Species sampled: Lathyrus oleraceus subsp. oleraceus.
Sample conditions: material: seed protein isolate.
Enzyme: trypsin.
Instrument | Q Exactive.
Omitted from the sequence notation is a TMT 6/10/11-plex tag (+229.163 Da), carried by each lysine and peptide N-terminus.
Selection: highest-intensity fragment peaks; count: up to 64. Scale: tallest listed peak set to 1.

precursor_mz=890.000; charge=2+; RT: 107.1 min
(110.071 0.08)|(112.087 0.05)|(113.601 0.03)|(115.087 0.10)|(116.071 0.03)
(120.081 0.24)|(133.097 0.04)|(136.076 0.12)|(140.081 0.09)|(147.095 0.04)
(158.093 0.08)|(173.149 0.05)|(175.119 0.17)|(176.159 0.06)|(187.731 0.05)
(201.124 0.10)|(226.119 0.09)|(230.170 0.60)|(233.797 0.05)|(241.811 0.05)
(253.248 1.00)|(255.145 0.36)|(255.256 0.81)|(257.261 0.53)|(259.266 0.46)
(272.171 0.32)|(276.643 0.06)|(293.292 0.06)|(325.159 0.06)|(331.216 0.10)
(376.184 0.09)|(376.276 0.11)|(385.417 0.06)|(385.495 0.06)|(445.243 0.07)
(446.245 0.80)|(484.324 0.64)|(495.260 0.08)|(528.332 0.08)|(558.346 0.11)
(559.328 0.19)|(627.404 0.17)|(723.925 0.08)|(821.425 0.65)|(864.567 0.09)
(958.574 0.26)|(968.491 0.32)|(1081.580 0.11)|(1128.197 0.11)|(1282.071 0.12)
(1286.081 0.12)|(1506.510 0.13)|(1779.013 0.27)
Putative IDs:
#1 TDIFDFLVDIVPR | 99%
Molecular formula: C81[13C]4H132N17[15N]O23 | Calculated mass: 1777.9817 Da | Intensity explained: 47% | Precursor neutral mass: 1777.985 Da
Ion assignments: 112.087 (R-NH3 immonium), 120.081 (F immonium), 158.093 (y1-NH3), 175.119 (y1), 230.170 (cleaved tag), 255.145 (y2-NH3), 272.171 (y2), 331.216 (b1), 376.184 (internal-DIF), 446.245 (b2), 484.324 (y4), 559.328 (b3), 821.425 (b5), 958.574 (y8), 968.491 (b6), 1081.580 (b7)